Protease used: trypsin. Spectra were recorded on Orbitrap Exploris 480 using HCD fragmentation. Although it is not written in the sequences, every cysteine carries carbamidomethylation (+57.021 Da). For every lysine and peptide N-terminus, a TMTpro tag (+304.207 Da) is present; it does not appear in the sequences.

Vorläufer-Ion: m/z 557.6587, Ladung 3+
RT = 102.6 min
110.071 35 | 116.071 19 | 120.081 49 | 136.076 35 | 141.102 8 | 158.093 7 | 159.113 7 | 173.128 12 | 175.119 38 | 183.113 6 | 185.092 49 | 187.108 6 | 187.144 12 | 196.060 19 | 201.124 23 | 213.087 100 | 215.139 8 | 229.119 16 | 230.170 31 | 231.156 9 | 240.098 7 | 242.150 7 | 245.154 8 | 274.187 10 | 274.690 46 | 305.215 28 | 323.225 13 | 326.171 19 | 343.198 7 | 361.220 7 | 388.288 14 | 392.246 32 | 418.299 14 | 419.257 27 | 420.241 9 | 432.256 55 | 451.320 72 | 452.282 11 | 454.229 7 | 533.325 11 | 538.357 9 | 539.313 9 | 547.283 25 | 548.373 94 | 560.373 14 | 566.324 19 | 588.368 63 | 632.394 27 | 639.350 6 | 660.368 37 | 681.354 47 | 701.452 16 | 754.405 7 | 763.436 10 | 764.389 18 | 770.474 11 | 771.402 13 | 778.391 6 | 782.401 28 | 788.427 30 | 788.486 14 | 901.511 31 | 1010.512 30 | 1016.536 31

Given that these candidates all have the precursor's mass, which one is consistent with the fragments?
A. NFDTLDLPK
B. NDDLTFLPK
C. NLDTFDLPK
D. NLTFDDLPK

NFDTLDLPK, candidate A. Matched ions (b and y): 8 for A, 5 for B, 5 for C and 5 for D.

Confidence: 99%
Fragment annotation:
120.081  immonium F
274.690  y2 2+
305.215  intact tag
326.171  internal DLP
419.257  b1
451.320  y1
548.373  y2
566.324  b2
681.354  b3
754.405  a4
764.389  b4-H2O
782.401  b4
1010.512  b6